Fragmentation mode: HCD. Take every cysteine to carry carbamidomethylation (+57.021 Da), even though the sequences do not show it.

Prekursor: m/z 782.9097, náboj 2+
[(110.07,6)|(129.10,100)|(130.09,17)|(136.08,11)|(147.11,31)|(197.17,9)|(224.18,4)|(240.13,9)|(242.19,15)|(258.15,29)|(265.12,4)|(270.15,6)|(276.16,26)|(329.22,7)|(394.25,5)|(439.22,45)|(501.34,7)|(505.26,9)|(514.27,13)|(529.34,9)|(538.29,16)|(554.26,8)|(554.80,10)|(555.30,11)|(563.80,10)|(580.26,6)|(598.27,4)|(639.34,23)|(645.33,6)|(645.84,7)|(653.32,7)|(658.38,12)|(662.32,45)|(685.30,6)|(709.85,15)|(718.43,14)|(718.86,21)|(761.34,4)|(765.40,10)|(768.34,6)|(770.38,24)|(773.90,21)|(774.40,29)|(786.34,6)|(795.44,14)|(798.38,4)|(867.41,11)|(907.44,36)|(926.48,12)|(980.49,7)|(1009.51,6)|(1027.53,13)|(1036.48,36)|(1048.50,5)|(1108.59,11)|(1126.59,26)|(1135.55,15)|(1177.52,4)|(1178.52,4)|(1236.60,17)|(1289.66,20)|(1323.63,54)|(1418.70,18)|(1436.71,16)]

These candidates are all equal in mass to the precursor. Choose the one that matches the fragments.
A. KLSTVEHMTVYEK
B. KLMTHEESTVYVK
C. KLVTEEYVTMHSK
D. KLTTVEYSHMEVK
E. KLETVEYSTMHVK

It's A: KLSTVEHMTVYEK. The number of matched b and y ions is 28 for A, 8 for B, 8 for C, 8 for D and 8 for E.

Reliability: almost certain
Assigned peaks: 147.11 = y1 | 276.16 = y2 | 439.22 = y3 | 538.29 = y4 | 639.34 = y5 | 770.38 = y6 | 907.44 = y7 | 1036.48 = y8 | 1135.55 = y9 | 1236.60 = y10 | 1323.63 = y11 | 662.32 = y11 2+ | 1436.71 = y12 | 718.86 = y12 2+ | 242.19 = b2 | 329.22 = b3 | 529.34 = b5 | 658.38 = b6 | 795.44 = b7 | 926.48 = b8 | 1027.53 = b9 | 514.27 = b9 2+ | 1126.59 = b10 | 563.80 = b10 2+ | 1289.66 = b11 | 645.33 = b11 2+ | 1418.70 = b12 | 709.85 = b12 2+ | 129.10 = y1-H2O | 130.09 = y1-NH3 | 258.15 = y2-H2O | 653.32 = y11-H2O 2+ | 224.18 = b2-H2O | 1009.51 = b9-H2O | 505.26 = b9-H2O 2+ | 1108.59 = b10-H2O | 554.80 = b10-H2O 2+ | 501.34 = a5 | 773.90 = prec-H2O 2+ | 774.40 = prec-NH3 2+ | 110.07 = immonium H | 136.08 = immonium Y | 555.30 = b10-H2O 2+ iso1 | 645.84 = b11 2+ iso1